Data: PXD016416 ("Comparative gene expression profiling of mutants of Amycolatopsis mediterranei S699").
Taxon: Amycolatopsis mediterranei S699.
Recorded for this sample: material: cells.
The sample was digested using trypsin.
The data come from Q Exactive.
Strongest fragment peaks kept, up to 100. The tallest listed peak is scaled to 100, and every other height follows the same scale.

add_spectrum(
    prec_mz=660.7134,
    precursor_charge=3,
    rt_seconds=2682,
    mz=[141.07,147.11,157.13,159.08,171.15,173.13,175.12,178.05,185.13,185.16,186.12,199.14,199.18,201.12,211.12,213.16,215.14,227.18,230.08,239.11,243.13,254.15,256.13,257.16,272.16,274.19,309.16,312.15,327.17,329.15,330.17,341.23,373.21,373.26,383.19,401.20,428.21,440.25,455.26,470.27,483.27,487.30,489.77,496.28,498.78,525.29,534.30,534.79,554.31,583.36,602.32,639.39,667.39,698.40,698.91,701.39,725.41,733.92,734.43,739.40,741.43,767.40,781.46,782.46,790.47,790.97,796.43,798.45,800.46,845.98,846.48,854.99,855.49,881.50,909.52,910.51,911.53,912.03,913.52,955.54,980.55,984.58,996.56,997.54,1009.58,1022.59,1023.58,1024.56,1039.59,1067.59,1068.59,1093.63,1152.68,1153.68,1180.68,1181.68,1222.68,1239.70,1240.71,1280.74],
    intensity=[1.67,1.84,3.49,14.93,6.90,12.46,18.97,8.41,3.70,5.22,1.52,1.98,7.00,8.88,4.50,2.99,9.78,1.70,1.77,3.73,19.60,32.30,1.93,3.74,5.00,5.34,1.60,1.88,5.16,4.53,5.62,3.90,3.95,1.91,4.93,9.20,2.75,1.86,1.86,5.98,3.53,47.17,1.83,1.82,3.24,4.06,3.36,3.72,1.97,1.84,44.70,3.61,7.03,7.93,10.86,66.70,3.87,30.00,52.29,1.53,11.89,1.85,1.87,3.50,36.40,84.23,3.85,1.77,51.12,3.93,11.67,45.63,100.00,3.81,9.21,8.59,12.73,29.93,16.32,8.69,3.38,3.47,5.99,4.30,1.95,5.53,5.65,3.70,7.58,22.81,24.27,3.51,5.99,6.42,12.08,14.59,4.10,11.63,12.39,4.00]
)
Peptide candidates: {"ASLELARPGTAIVVDNVVR": "99%"}
Modified residues: none | Molecular formula: C86H150N26O27 | Source protein: O-methyltransferase family protein (RAM_09260, A0A9R0NTJ5) | Residues: 148-166 | Taxon: Amycolatopsis mediterranei | Order taken from the database: A1-S2, P8-T10
Fragment assignments: y6 at 701.39; y14 2+ isotope at 734.43; y7 at 800.46; y4 at 487.30; y16 2+ at 854.99; y5 at 602.32; y15 2+ at 790.47; b3-H2O at 254.15; y14 2+ at 733.92; b11 isotope at 1068.59; b11 at 1067.59; internal-LE at 243.13; y1 at 175.12; b2 at 159.08; b12 isotope at 1181.68; y17 2+ at 911.53; internal-SL-CO at 173.13; y12 isotope at 1240.71; b12 at 1180.68; b7 at 741.43; y12 at 1239.70; y13 2+ isotope at 698.91; internal-LE-CO at 215.14; b4 at 401.20; internal-SL at 201.12; y13 2+ at 698.40; a11 at 1039.59; internal-VV-CO at 171.15; a12 isotope at 1153.68; a12 at 1152.68; y4-NH3 at 470.27; internal-SLE at 330.17; y2 at 274.19; internal-IV-CO at 185.16; internal-PGTA at 327.17; b3 at 272.16; b4-H2O at 383.19; internal-VDN at 329.15; y12-NH3 at 1222.68; b11-H2O 2+ at 525.29; a4 at 373.21; y16-H2O 2+ at 845.98; internal-LAR at 341.23; y14-NH3 2+ at 725.41; y2-NH3 at 257.16; b11 2+ isotope at 534.79; internal-LA at 185.13; internal-LA-CO at 157.13; y9 at 984.58; b11 2+ at 534.30; b10 2+ at 498.78; internal-IV at 213.16; internal-VV at 199.14; internal-PGT at 256.13; y3 at 373.26; internal-SLE-H2O at 312.15; y15-H2O 2+ at 781.46; internal-PGTAI at 440.25; b10-H2O 2+ at 489.77; b5-H2O at 496.28; internal-DN at 230.08; b2-H2O at 141.07